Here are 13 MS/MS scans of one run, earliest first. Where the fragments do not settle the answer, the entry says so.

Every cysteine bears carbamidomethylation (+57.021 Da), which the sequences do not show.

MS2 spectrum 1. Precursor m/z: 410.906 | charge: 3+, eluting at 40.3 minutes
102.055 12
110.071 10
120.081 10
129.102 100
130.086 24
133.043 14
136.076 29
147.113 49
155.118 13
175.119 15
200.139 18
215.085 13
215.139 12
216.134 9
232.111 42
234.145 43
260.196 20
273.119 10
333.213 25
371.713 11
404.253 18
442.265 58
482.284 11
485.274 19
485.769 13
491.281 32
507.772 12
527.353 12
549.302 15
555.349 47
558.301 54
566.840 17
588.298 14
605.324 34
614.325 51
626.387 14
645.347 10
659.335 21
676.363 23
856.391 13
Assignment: KIEAIANSAVSK
Est. probability: 0.99
Next best: none found
Peak assignments: E immonium = 102.06, y1-H2O = 129.10, y1-NH3 = 130.09, y1 = 147.11, y2-H2O = 216.13, y2 = 234.15, int. ANS = 273.12, y3 = 333.21, y4 = 404.25, b4 = 442.27, y5 = 491.28, a5 = 527.35, b5 = 555.35, y6-NH3 = 588.30, y6 = 605.32, b6 = 626.39, y7-NH3 = 659.34, y7 = 676.36

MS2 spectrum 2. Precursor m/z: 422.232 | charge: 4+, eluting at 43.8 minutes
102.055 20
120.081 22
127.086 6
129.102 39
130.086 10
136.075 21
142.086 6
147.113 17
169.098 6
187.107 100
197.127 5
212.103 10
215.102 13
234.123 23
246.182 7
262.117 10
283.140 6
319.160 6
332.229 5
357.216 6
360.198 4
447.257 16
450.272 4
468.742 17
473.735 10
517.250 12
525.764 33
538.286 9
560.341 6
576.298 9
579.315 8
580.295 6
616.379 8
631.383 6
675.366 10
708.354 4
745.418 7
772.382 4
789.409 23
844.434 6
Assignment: LGLKDDTTPNAIDGKK
Est. probability: 0.90
Next best: none found
Peak assignments: y1-H2O = 129.10, y1-NH3 = 130.09, y1 = 147.11, y3 = 332.23, y4 = 447.26, y5 = 560.34, y11++ = 580.30, y6 = 631.38, y7 = 745.42, b8 = 844.43
Probably mixed in: DVNFNVEKGDK (3+), giving b2 = 215.10, y3 = 319.16, y5 = 576.30, y6 = 675.37, y7 = 789.41

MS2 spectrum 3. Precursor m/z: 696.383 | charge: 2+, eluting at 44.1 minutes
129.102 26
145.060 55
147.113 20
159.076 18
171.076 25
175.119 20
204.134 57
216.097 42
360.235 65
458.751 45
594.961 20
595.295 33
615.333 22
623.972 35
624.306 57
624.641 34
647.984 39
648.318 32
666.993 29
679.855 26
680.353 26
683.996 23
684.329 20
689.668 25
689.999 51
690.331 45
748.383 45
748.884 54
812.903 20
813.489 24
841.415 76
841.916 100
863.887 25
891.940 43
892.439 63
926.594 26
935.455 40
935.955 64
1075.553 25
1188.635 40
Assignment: TGSGYIARPTAIGK
Est. probability: 0.90
Next best: none found
Peak assignments: y1-H2O = 129.10, y1 = 147.11, b2 = 159.08, y2 = 204.13, y8 = 813.49, b11 = 1075.55, b12 = 1188.64

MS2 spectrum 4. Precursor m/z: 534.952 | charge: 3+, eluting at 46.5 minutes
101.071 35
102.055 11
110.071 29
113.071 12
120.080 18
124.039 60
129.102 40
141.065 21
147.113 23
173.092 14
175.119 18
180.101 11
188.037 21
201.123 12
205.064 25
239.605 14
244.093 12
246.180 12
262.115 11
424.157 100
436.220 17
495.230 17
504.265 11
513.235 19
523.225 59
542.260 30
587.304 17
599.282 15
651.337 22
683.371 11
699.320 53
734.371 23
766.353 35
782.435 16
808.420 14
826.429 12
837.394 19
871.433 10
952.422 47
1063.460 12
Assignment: TSEHLNDAALLYKK
Est. probability: 0.60
Next best: none found
Peak assignments: E immonium = 102.06, H immonium = 110.07, y1-H2O = 129.10, y1 = 147.11
Probably mixed in: HGDNVQDADFEEVK (3+), giving y2 = 246.18, b4 = 424.16, y4 = 504.27, b5 = 523.23, y5 = 651.34, y7 = 837.39, y8 = 952.42

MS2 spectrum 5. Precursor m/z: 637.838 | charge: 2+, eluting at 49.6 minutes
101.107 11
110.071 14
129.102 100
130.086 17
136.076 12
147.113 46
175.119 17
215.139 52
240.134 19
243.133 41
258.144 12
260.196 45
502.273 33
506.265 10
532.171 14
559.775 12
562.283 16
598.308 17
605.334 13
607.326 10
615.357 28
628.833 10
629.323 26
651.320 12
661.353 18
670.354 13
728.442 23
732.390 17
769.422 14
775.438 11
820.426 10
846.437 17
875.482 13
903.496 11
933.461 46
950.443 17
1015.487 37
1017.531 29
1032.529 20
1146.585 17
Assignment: KENGAAVVMDLK
Est. probability: 0.90
Next best: none found
Peak assignments: a1 = 101.11, y1-H2O = 129.10, y1-NH3 = 130.09, y1 = 147.11, b2-H2O = 240.13, b2 = 258.14, y2 = 260.20, y4 = 506.27, y5 = 605.33, prec-H2O++ = 628.83, prec-NH3++ = 629.32, b7 = 670.35, b8 = 769.42, y7 = 775.44, y9 = 903.50, b10 = 1015.49, y10 = 1017.53, y11 = 1146.59
Probably mixed in: ELVSNAVDATQK (2+), giving b2 = 243.13, y5 = 562.28, y6 = 661.35, y7 = 732.39, y8 = 846.44, y9 = 933.46, y10 = 1032.53

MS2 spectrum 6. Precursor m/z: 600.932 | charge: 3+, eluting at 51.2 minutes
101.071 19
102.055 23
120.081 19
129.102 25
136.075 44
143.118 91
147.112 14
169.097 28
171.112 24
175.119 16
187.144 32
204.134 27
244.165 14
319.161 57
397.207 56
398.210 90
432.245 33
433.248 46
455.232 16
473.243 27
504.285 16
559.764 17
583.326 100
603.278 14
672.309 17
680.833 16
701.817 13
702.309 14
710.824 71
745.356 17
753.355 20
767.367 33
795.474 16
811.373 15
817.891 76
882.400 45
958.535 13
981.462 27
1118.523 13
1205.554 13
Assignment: QEEFQQEAYQNMQK
Est. probability: 0.60
Next best: none found
Peak assignments: a1 = 101.07, E immonium = 102.06, F immonium = 120.08, y1-H2O = 129.10, Y immonium = 136.08, y1 = 147.11, y6 = 811.37, y7 = 882.40

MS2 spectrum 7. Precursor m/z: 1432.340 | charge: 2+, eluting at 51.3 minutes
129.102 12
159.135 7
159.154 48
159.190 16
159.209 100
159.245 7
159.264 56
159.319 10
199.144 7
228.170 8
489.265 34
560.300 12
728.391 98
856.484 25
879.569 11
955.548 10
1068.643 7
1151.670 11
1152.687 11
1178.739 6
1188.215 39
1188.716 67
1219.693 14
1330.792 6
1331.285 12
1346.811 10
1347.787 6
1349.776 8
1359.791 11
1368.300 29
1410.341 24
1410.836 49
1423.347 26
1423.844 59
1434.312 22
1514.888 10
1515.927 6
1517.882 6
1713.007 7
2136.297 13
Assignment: VVVKPVTRPTTPAPAPTPVVKPAAPSTGK
Est. probability: 0.90
Next best: none found
Peak assignments: y1-H2O = 129.10, b2 = 199.14, int. VK = 228.17, y5 = 489.27, y6 = 560.30, y8 = 728.39, y9 = 856.48, b8 = 879.57, y10 = 955.55, b21++ = 1068.64, y12 = 1151.67, b23++ = 1152.69, b11 = 1178.74, b24++ = 1188.22, b24++ isotope = 1188.72, y25++ = 1219.69, b27++ = 1330.79, b27++ isotope = 1331.29, b13 = 1346.81, y14 = 1349.78, prec-H2O++ = 1423.35, prec-NH3++ = 1423.84, b15 = 1514.89, y16 = 1517.88, b17 = 1713.01, b21 = 2136.30

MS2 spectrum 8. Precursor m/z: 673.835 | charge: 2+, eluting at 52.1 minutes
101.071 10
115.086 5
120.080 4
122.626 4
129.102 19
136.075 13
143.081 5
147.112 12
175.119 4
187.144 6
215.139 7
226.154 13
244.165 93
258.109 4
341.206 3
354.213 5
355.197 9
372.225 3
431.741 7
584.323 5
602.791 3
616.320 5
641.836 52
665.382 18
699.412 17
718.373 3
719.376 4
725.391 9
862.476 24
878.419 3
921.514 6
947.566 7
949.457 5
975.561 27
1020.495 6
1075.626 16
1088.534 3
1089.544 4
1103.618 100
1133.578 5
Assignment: AADEDELKAWAK
Est. probability: 0.90
Next best: none found
Peak assignments: a2 = 115.09, y1-H2O = 129.10, b2 = 143.08, y1 = 147.11, b3 = 258.11, y10++ = 602.79, y6-NH3 = 699.41, y9 = 1089.54

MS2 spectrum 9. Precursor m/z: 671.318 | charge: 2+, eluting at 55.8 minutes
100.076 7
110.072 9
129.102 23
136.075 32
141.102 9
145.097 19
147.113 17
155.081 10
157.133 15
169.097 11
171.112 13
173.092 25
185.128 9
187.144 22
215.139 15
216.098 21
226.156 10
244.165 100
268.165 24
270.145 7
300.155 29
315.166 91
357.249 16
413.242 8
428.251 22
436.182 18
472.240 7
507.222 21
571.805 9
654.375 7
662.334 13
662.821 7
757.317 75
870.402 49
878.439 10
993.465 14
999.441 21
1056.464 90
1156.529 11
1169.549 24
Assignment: ATLGEISYACEK
Est. probability: 0.99
Next best: none found
Peak assignments: y1-H2O = 129.10, Y immonium = 136.08, a2 = 145.10, y1 = 147.11, b2-H2O = 155.08, int. LG = 171.11, b2 = 173.09, int. TL-CO = 187.14, int. TL = 215.14, b3-H2O = 268.17, int. LGE = 300.16, int. LGEI = 413.24, y3 = 436.18, b5 = 472.24, y4 = 507.22, y6 = 757.32, y7 = 870.40, y8 = 999.44, y9 = 1056.46, y10 = 1169.55

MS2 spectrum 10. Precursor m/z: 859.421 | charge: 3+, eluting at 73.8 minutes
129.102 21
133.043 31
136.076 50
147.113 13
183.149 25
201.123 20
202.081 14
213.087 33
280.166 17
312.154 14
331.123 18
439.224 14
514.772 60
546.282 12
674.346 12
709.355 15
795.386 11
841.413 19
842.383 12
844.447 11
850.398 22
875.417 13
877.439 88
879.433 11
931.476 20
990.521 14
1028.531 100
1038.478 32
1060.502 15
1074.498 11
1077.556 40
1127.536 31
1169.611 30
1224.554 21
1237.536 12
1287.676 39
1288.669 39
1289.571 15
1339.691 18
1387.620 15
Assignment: LASEAGLQGSCYPDVPSAVQAAQEK
Est. probability: 0.90
Next best: none found
Peak assignments: y1-H2O = 129.10, C(cam) immonium = 133.04, Y immonium = 136.08, y1 = 147.11, int. PDV = 312.15, y10++ = 514.77, y5 = 546.28, y6 = 674.35, y8 = 844.45, y16++ = 875.42, y9 = 931.48, y10 = 1028.53, b11 = 1074.50, b12 = 1237.54, y13 = 1339.69

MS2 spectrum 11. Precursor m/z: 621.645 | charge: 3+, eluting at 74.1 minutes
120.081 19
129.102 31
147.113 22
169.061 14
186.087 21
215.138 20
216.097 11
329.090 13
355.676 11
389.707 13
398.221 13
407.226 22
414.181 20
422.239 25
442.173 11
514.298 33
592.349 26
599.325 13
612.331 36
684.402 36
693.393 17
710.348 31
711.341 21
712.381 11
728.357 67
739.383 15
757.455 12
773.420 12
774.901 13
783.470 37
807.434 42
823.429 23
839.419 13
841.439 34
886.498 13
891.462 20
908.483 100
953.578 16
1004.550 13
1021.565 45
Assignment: GQEASFDEILENVKQR
Est. probability: 0.90
Next best: none found
Peak assignments: F immonium = 120.08, b2-NH3 = 169.06, b2 = 186.09, y12++ = 739.38, y6 = 773.42, y13++ = 774.90, y14++ = 839.42, y7 = 886.50
Probably mixed in: ELKDQNILTNTGLFQK (3+), giving y1 = 147.11, y3 = 422.24, y6 = 693.39, b6 = 728.36, y7 = 807.43, b7 = 841.44, y8 = 908.48, y9 = 1021.57

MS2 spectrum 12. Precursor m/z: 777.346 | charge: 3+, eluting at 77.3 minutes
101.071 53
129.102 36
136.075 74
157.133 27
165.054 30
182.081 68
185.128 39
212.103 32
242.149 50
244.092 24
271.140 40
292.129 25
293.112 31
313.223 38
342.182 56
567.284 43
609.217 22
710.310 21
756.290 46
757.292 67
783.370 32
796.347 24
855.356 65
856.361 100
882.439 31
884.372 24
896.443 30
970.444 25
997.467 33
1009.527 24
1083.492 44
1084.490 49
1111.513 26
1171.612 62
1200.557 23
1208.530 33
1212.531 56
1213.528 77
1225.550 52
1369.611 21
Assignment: MPIPQSEVDNNPNLNQNDQY
Est. probability: 0.90
Next best: none found
Peak assignments: Q immonium = 101.07, Y immonium = 136.08, y1 = 182.08, y2-H2O = 292.13, y2-NH3 = 293.11, b3 = 342.18, int. PNLNQ = 567.28, b7 = 783.37, b8 = 882.44, b9 = 997.47, b10 = 1111.51, b11-NH3 = 1208.53, b11 = 1225.55

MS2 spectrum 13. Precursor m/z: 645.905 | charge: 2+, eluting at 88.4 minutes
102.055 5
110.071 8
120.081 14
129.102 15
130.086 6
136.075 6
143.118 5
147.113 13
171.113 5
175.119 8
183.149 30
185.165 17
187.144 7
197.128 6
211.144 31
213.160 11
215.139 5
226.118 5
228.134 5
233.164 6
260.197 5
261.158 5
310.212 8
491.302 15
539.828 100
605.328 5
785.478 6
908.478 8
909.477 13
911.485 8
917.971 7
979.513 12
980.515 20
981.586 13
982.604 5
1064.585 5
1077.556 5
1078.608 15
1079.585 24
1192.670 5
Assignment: VIPPVVTPLLDK
Est. probability: 0.90
Next best: none found
Peak assignments: y1-H2O = 129.10, y1-NH3 = 130.09, y1 = 147.11, a2 = 185.17, b2 = 213.16, b3 = 310.21, y9++ = 491.30, y10++ = 539.83, y7 = 785.48

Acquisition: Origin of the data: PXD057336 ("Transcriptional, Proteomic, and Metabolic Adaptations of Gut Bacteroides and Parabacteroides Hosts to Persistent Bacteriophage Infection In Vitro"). Digestion enzyme: trypsin. The mass spectrometer used was Orbitrap Exploris 480, with HCD as the fragmentation method.